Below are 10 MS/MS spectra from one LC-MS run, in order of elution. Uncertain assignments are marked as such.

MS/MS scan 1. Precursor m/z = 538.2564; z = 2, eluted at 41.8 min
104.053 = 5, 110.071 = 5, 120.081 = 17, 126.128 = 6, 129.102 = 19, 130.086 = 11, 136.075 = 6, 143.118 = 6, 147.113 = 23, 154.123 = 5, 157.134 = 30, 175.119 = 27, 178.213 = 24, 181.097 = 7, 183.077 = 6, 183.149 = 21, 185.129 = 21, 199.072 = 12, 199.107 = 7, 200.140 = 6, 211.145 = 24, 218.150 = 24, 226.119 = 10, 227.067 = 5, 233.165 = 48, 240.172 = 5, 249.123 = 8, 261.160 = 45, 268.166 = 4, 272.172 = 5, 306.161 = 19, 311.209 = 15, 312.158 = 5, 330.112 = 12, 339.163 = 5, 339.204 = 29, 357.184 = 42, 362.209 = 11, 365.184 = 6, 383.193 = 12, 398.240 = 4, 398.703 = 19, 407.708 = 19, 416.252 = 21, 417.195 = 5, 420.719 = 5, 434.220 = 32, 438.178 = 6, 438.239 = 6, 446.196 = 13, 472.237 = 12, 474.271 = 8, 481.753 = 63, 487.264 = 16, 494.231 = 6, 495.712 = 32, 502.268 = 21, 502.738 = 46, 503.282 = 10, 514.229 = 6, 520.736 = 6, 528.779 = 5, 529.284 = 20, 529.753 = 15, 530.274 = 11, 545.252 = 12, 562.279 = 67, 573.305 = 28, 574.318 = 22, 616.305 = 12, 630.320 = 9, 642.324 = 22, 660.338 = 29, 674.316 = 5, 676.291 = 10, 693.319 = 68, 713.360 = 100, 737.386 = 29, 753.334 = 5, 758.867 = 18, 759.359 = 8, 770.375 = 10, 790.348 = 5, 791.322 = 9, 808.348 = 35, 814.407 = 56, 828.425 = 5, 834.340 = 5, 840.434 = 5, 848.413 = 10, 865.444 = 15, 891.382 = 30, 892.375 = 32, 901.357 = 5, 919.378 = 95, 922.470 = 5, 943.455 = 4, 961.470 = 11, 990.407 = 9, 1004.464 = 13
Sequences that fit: {"ALT(-h2o)DMQQMR": "85%", "ALTD(-h2o)MQQMR": "5%"}
Calculated monoisotopic mass: 1074.4950 Da
Bonds covered: 8 of 8
Observed mass: 1074.498 Da
Annotated peaks for the first candidate:
104.053  immonium M
157.134  a2
175.119  y1
185.129  b2
240.172  a3
268.166  b3
306.161  y2
312.158  internal-LT(-h2o)D
330.112  internal-T(-h2o)DM
365.184  b4-H2O
383.193  b4
417.195  y3-NH3
434.220  y3
446.196  y7^2
502.738  y8^2
514.229  b5
545.252  y4-NH3
562.279  y4
676.291  y5-NH3
693.319  y5
791.322  y6-NH3
808.348  y6
891.382  y7
1004.464  y8

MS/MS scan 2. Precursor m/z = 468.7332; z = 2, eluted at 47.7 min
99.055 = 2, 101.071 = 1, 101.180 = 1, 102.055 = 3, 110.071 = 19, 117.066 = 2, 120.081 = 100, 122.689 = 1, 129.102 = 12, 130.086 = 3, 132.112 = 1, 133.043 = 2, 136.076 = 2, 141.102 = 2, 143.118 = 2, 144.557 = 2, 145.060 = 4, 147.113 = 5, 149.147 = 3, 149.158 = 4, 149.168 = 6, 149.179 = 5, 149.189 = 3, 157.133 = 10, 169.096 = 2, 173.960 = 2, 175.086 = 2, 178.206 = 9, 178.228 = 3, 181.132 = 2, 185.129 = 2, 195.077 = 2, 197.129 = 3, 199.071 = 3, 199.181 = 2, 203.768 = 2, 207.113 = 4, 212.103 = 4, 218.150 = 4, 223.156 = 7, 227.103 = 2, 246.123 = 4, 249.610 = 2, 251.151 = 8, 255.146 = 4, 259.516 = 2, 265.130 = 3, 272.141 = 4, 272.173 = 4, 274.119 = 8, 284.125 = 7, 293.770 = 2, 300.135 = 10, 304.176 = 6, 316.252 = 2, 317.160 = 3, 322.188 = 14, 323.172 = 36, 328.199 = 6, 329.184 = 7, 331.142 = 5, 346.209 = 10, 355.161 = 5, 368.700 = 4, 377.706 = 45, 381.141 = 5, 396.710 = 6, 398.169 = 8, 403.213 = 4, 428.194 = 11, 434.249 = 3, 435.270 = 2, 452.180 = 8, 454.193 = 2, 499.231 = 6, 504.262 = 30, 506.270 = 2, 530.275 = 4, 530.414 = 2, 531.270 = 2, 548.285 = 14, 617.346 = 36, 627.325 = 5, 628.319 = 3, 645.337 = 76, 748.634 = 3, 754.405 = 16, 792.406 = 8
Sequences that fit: {"GSFPW(ox)QAK": "75%"}
Observed mass: 935.452 Da
Annotated peaks:
101.071  immonium Q
117.066  a2
120.081  immonium F
129.102  y1-H2O
130.086  y1-NH3
145.060  b2
147.113  y1
218.150  y2
272.141  internal-PW(ox)-CO
274.119  b3-H2O
300.135  internal-PW(ox)
323.172  y5^2
328.199  y3-H2O
329.184  y3-NH3
331.142  internal-W(ox)Q
346.209  y3
396.710  y6^2
428.194  internal-PW(ox)Q
499.231  internal-PW(ox)QA
530.275  y4-H2O
548.285  y4
628.319  y5-NH3
645.337  y5
792.406  y6

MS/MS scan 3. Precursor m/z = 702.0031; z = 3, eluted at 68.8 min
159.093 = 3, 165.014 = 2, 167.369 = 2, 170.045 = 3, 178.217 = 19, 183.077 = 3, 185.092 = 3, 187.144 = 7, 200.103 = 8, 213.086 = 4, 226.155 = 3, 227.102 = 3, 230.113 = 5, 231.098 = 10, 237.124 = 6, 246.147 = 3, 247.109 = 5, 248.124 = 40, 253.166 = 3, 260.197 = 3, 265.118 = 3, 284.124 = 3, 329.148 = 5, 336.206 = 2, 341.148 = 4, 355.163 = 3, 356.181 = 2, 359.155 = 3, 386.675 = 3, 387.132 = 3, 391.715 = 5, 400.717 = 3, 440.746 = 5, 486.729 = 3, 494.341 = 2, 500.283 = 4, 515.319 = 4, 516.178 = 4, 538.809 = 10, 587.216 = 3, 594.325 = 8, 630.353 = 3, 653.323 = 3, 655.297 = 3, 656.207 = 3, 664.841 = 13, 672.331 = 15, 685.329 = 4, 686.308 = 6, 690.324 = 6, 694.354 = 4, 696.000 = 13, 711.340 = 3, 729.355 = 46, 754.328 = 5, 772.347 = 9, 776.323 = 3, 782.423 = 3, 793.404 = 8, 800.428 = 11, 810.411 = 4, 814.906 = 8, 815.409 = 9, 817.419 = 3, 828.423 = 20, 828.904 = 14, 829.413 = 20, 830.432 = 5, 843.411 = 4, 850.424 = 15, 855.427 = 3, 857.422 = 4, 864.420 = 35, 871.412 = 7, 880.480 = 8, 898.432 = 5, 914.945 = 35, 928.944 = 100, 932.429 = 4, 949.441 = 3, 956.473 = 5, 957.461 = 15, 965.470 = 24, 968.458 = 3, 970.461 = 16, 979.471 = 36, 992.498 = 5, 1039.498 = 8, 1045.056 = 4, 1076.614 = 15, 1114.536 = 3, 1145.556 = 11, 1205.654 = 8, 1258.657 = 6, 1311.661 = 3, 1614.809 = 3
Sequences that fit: {"C(cam)RGQ(-nh3)SISVTSIRPC(cam)AAETQ": "70%"}
Observed mass: 2102.987 Da
Annotated peaks:
230.113  y2-H2O
231.098  y2-NH3
248.124  y2
359.155  y3-H2O
386.675  b7^2
486.729  b9^2
664.841  b12^2
696.000  precursor-H2O^3
754.328  b7-H2O
772.347  b7
776.323  y7
810.411  y15^2
828.904  b15^2
829.413  b15^2 M+1
855.427  b16-H2O^2
857.422  y16-NH3^2
864.420  b16^2
871.412  b8
928.944  b17^2
932.429  y8
970.461  b18-H2O^2
979.471  b18^2
1114.536  y10-H2O
1311.661  b12-NH3

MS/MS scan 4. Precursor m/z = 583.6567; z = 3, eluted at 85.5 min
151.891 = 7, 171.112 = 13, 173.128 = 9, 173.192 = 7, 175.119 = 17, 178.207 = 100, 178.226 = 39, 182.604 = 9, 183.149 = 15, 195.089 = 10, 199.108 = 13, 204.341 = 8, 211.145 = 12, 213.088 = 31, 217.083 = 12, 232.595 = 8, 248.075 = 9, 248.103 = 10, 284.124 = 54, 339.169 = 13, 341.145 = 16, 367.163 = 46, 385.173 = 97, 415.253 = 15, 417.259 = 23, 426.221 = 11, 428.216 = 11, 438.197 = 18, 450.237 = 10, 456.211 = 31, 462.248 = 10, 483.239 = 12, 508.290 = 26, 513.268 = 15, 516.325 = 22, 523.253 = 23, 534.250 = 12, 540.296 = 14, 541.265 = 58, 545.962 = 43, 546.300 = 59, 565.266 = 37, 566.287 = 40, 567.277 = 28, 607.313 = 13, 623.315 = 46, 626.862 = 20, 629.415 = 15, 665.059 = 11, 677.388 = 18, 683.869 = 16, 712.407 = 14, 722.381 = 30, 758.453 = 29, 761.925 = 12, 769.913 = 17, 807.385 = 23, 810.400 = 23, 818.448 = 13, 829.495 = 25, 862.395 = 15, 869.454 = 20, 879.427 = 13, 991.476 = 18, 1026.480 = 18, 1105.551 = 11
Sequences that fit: {"LPDAT(-h2o)PTELAELVNKR": "35%", "LPDATPT(-h2o)ELAELVNKR": "35%", "LPDATPTE(-h2o)LAELVNKR": "15%", "LPD(-h2o)ATPTELAELVNKR": "5%"}
Protein: Vitamin D-binding protein (GC, F6WR51)
Observed mass: 1747.948 Da
Annotated peaks for the first candidate:
175.119  y1
183.149  a2
211.145  b2
415.253  y7^2
417.259  y3
516.325  y4
545.962  y15^3
546.300  y15^3 M+1
629.415  y5
712.407  y13^2
758.453  y6
769.913  y14^2
807.385  b8
818.448  y15^2
829.495  y7

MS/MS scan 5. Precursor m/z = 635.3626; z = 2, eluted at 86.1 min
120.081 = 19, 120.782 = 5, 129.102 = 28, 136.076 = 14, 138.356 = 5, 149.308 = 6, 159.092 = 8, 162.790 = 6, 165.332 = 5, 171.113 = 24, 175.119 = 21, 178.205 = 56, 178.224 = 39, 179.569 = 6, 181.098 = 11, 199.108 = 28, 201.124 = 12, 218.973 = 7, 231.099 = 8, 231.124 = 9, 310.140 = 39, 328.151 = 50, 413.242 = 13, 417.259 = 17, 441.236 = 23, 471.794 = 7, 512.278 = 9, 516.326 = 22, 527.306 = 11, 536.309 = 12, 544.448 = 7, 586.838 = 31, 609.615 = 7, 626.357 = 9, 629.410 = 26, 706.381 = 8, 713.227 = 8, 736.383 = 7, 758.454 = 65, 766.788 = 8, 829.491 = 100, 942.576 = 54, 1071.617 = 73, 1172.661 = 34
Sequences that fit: {"PTELAELVNKR": "99%"}
Calculated monoisotopic mass: 1268.7089 Da
Bonds covered: 9 of 10
Protein: Vitamin D-binding protein (GC, F6WR51)
Observed mass: 1268.711 Da
Annotated peaks:
171.113  a2
175.119  y1
181.098  b2-H2O
199.108  b2
231.099  internal-TE
310.140  b3-H2O
328.151  b3
413.242  a4
417.259  y3
441.236  b4
471.794  y8^2
516.326  y4
527.306  y9-H2O^2
536.309  y9^2
586.838  y10^2
626.357  precursor-H2O^2
629.410  y5
736.383  b7-H2O
758.454  y6
829.491  y7
942.576  y8
1071.617  y9
1172.661  y10

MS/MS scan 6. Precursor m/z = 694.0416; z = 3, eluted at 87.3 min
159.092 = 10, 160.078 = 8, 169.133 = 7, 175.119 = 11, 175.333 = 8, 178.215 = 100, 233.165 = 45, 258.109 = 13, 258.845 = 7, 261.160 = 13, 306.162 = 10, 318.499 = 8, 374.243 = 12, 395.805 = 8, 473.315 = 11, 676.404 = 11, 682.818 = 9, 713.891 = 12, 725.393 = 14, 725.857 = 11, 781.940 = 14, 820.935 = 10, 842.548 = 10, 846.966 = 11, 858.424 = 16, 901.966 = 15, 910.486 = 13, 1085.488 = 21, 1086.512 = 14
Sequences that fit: {"FLQEIYNTNN(deam)QKIVNLK": "40%", "FLQEIYN(deam)TNNQKIVNLK": "25%", "FLQEIYNTN(deam)NQKIVNLK": "20%"}
Observed mass: 2079.103 Da
Annotated peaks for the first candidate:
233.165  a2
261.160  b2
374.243  y3
473.315  y4
725.393  y12^2
781.940  y13^2
842.548  y7
901.966  b15-H2O^2
910.486  y15^2

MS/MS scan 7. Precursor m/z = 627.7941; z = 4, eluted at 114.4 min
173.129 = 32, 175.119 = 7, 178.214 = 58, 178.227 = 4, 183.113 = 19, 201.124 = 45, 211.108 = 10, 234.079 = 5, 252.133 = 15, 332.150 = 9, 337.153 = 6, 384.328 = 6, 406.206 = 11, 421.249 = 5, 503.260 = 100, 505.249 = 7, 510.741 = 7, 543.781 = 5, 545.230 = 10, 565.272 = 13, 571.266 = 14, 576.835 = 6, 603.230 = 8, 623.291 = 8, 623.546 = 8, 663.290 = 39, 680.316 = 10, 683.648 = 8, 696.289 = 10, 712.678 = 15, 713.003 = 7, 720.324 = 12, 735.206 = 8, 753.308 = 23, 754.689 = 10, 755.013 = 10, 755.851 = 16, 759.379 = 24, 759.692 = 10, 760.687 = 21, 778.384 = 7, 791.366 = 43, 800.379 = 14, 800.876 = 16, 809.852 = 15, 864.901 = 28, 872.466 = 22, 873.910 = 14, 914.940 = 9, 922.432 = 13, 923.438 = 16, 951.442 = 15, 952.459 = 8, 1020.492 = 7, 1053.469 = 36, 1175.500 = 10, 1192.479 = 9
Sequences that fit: {"EVGSPHGIILDSVDAAFVC(cam)PGSSR with a calcium ion in place of two protons (+37.947 Da) (unlocalised)": "90%"}
Observed mass: 2507.147 Da
Annotated peaks:
175.119  y1
201.124  a2
211.108  b2-H2O
252.133  y5^2
332.150  y6^2
406.206  y4
503.260  y5
623.291  precursor-H2O^4
623.546  precursor-NH3^4
663.290  y6
680.316  y19^3
712.678  y20^3
720.324  b14-H2O^2
753.308  y14^2
755.851  b15-H2O^2
759.379  b8-H2O
760.687  y22^3
791.366  b16-H2O^2
800.379  b16^2
800.876  b16^2 M+1
809.852  y15^2
864.901  b17-H2O^2
872.466  b9-H2O
873.910  b17^2
923.438  b18^2
951.442  y18^2

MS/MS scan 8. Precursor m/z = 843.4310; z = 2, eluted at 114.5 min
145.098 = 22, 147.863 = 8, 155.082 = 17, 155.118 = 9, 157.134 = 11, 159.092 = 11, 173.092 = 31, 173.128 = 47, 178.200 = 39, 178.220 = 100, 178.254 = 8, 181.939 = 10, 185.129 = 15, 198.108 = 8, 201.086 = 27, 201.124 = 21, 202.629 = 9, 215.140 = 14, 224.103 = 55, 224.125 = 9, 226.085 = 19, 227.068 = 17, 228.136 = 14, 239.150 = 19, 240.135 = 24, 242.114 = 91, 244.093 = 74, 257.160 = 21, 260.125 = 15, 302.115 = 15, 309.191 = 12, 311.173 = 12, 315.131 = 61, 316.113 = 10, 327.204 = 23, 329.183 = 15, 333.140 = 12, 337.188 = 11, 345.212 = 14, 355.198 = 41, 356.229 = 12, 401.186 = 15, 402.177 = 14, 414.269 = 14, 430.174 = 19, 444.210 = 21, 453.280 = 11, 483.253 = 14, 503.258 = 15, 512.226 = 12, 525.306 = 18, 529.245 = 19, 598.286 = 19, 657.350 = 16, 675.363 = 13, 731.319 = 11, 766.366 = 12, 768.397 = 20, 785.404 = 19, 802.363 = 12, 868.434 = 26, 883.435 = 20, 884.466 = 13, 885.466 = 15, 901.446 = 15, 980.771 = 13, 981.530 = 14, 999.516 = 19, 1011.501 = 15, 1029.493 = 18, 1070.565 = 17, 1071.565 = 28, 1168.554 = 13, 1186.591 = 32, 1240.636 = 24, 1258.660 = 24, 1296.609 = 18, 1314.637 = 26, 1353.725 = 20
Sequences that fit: {"ATSIQDWVQKTIAE(-h2o)N": "40%", "ATSIQDWVQKT(-h2o)IAEN": "30%", "ATS(-h2o)IQDWVQKTIAEN": "15%"}
Observed mass: 1684.847 Da
Annotated peaks for the first candidate:
145.098  a2
155.082  b2-H2O
157.134  internal-IA-CO
159.092  immonium W
173.092  b2
173.128  internal-SI-CO
185.129  internal-IA
201.124  internal-SI
215.140  internal-TI
226.085  y2-H2O
227.068  y2-NH3
228.136  internal-VQ
242.114  b3-H2O
244.093  y2
257.160  internal-QK
260.125  b3
302.115  internal-DW
311.173  internal-SIQ-H2O
315.131  y3
329.183  internal-SIQ
355.198  b4-H2O
356.229  internal-VQK
401.186  internal-DWV
414.269  internal-KTIA
430.174  internal-QDW
444.210  internal-SIQD
483.253  b5-H2O
512.226  y5-NH3
598.286  b6-H2O
657.350  y6
768.397  y7-NH3
785.404  y7
802.363  b7
883.435  b8-H2O
884.466  y8
901.446  b8
1011.501  b9-H2O
1029.493  b9
1070.565  y9
1168.554  y10-NH3
1240.636  b11-H2O
1258.660  b11
1296.609  y11-NH3
1353.725  b12-H2O

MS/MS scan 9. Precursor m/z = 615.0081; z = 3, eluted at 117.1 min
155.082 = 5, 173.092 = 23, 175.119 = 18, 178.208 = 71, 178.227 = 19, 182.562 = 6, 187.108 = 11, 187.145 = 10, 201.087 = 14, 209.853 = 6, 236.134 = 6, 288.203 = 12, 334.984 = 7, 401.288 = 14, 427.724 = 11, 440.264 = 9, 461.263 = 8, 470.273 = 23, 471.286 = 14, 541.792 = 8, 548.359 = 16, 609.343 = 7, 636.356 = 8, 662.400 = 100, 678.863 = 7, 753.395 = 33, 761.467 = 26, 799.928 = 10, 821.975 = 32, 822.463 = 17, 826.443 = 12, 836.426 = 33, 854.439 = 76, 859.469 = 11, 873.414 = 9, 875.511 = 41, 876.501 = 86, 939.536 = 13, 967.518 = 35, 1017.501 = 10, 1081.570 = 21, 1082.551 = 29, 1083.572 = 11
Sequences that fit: {"AELRPGETLN(deam)VNFLLR": "98%"}
Calculated monoisotopic mass: 1841.9999 Da
Bonds covered: 11 of 15
Observed mass: 1842.002 Da
Annotated peaks:
155.082  internal-PG
173.092  a2
175.119  y1
201.087  b2
288.203  y2
401.288  y3
427.724  b8^2
470.273  b4
548.359  y4
609.343  precursor-NH3^3
662.400  y5
678.863  y12-NH3^2
753.395  b7
761.467  y6
821.975  y14^2
826.443  b15-NH3^2
836.426  b8-H2O
854.439  b8
859.469  y7-NH3
876.501  y7
967.518  b9
1082.551  b10

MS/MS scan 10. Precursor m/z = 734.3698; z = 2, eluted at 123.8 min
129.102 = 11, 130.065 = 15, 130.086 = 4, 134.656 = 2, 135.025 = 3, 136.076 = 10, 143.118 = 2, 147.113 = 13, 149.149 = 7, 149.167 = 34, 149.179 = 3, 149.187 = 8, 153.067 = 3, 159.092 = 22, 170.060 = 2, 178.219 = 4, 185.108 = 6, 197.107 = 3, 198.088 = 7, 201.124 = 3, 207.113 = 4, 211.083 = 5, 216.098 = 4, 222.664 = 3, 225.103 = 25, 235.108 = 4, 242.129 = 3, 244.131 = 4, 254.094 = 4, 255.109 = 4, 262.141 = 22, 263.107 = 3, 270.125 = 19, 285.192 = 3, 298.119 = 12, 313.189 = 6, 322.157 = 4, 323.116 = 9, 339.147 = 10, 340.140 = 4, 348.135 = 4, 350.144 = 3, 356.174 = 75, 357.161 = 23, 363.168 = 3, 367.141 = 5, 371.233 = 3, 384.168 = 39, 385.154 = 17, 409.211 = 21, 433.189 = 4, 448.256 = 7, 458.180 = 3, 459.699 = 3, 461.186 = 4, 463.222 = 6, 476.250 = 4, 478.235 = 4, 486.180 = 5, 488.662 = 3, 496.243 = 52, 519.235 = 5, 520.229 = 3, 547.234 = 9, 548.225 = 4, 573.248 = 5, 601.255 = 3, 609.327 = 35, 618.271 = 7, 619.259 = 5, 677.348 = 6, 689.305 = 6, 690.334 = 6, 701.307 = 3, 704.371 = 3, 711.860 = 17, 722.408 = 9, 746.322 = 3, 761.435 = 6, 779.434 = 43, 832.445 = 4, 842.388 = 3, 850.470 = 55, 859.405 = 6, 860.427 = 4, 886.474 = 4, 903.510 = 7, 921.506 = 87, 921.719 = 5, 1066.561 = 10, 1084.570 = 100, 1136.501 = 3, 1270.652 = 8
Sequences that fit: {"NT(-h2o)WYAAGILSFDK": "90%"}
Calculated monoisotopic mass: 1466.7194 Da
Bonds covered: 12 of 12
Observed mass: 1466.725 Da
Annotated peaks:
129.102  y1-H2O
130.086  y1-NH3
136.076  immonium Y
147.113  y1
159.092  immonium W
198.088  b2
201.124  internal-LS
207.113  internal-YA-CO
235.108  internal-YA
242.129  internal-T(-h2o)W-CO
244.131  y2-H2O
262.141  y2
270.125  internal-T(-h2o)W
313.189  internal-AAGI
356.174  a3
363.168  internal-YAAG
367.141  b3-NH3
371.233  internal-GILS
384.168  b3
409.211  y3
433.189  internal-T(-h2o)WY
463.222  internal-LSFD
478.235  y4-H2O
496.243  y4
519.235  a4
547.234  b4
609.327  y5
618.271  b5
677.348  y12^2
689.305  b6
722.408  y6
746.322  b7
779.434  y7
842.388  b8-NH3
850.470  y8
859.405  b8
921.506  y9
1066.561  y10-H2O
1084.570  y10
1270.652  y11

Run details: Sample: Macaca mulatta. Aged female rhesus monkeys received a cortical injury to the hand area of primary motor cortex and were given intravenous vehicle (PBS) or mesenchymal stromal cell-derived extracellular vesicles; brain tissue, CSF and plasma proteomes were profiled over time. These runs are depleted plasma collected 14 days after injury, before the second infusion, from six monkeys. Conditions of this sample: material: depleted plasma; health: cortical injury of primary motor cortex; time: 14 days after injury (before second infusion). Digested with trypsin. Run on Orbitrap Fusion Lumos, fragmented with HCD.